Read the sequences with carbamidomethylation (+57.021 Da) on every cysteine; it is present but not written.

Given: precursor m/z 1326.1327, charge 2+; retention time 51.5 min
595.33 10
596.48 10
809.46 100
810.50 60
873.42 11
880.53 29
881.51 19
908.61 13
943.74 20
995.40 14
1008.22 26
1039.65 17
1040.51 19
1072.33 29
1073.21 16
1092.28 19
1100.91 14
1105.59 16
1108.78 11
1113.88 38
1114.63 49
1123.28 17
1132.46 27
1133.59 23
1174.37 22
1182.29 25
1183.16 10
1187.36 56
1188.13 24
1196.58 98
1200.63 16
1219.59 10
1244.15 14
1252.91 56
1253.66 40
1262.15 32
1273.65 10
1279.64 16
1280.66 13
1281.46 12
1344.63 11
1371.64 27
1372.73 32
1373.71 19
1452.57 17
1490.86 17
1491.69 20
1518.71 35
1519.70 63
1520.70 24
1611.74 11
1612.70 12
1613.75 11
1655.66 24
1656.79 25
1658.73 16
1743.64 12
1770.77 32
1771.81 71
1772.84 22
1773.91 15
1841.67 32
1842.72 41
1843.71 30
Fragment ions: -
Proposed sequence: no peptide assigned
Observed mass: 2650.251 Da

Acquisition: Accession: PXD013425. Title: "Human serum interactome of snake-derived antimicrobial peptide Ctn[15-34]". The sample is from Homo sapiens. Digest: trypsin. Instrument: LTQ Orbitrap Velos, CID. Fragment tolerance: 0.5 m/z.